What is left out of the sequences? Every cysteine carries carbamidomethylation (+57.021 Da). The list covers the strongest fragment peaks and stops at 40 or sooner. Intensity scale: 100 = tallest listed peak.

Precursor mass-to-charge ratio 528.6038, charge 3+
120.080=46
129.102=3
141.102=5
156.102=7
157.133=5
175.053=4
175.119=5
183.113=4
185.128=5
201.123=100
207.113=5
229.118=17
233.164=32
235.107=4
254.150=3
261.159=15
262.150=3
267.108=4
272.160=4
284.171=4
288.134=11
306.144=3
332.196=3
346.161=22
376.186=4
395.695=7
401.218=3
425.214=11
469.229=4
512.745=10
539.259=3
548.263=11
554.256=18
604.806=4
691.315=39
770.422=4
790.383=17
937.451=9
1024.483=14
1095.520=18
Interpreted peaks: a(2)+ (201.123); immonium F (120.080); y(5)+ (691.315); IF-CO internal (233.164); y(5)++ (346.161); y(4)+ (554.256); y(9)+ (1095.520); b(2)+ (229.118); y(6)+ (790.383); IF internal (261.159); y(8)+ (1024.483); y(3)+ (425.214); y(9)++ (548.263); ASF-H2O internal (288.134); y(8)++ (512.745); y(7)+ (937.451); y(6)++ (395.695); y(1)+ (175.119); SF-CO internal (207.113); LA internal (185.128); LA-CO internal (157.133); HE internal (267.108); SF internal (235.107); y(7)++ (469.229); b(3)+ (376.186); y(10)++ (604.806); LAS internal (272.160); ASF internal (306.144); LAS-H2O internal (254.150); y(2)+ (262.150); FLA internal (332.196); y(9)-H2O++ (539.259)
ID: N(deam)IFLASFVHEYSR (confidence 0.99)
PTMs: deamidation on N1
Protein match: Alpha-fetoprotein (AFP, P02771)
Position in protein: 348-360
Species: Homo sapiens
Precursor neutral mass: 1582.790 Da
Stretches of unproven order: N1-I2

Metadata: The sample comes from Homo sapiens. Conditions of this sample: clinical group: histologically normal; time: fetal; material: heart; extract: basic reversed-phase peptide fractionation; method: basic reversed-phase fractionation, LTQ Orbitrap Elite; fraction: 21. Protease: trypsin. Spectra were acquired by HCD fragmentation.